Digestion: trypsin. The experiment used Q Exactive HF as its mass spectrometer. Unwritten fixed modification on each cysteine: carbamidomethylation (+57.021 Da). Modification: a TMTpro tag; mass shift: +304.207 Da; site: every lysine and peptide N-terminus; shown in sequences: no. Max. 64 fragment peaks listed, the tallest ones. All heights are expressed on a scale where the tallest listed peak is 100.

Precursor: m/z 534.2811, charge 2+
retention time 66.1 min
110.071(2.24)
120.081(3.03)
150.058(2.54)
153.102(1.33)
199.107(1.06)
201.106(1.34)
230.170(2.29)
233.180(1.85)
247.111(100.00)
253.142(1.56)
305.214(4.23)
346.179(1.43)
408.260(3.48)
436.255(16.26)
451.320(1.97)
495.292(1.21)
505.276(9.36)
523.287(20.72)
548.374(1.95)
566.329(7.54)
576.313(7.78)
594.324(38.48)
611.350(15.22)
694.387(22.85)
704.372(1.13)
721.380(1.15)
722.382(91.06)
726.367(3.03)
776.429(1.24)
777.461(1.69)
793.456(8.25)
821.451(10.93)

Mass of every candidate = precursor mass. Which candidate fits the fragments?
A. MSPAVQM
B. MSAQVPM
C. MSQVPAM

Candidate B, MSAQVPM. Series b and y, matched ions: 3 for A, 8 for B and 3 for C.

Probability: 99%
Marked peaks:
mz,ion
150.058,y1+
247.111,y2+
305.214,tag ion
346.179,y3+
408.260,a1+
436.255,b1+
495.292,a2+
505.276,b2-H2O+
523.287,b2+
566.329,a3+
576.313,b3-H2O+
594.324,b3+
694.387,a4+
704.372,b4-H2O+
722.382,b4+
793.456,a5+
821.451,b5+